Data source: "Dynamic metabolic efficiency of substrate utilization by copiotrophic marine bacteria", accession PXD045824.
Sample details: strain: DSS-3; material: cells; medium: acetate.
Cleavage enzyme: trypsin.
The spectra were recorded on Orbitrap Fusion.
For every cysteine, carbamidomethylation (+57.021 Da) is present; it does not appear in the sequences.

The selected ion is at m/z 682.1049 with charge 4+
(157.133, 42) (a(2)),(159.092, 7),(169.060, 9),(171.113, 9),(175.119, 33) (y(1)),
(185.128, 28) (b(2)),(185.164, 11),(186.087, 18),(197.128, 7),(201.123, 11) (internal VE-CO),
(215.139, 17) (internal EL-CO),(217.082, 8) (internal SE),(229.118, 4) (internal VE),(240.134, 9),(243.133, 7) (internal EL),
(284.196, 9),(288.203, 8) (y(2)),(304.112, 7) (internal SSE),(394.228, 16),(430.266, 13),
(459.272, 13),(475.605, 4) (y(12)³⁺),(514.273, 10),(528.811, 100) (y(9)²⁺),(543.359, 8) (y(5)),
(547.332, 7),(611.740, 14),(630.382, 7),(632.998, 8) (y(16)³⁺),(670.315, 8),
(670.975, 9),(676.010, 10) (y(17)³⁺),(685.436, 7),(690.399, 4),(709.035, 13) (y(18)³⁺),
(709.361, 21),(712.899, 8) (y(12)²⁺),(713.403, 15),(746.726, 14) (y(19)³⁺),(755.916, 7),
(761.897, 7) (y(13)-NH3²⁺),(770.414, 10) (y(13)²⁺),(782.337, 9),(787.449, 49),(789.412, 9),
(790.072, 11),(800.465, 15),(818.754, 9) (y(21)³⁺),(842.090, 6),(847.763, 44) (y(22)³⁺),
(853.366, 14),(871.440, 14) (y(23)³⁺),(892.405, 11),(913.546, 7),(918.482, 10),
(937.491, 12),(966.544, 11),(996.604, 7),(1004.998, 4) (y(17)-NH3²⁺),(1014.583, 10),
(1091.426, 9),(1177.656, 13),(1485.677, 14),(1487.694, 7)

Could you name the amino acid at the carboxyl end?
Arginine, i.e. R.

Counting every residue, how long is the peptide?
Length: 24 residues.

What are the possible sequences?
LASSELVEELDDRPDLREDAALIR
Estimated confidence: confident, 99%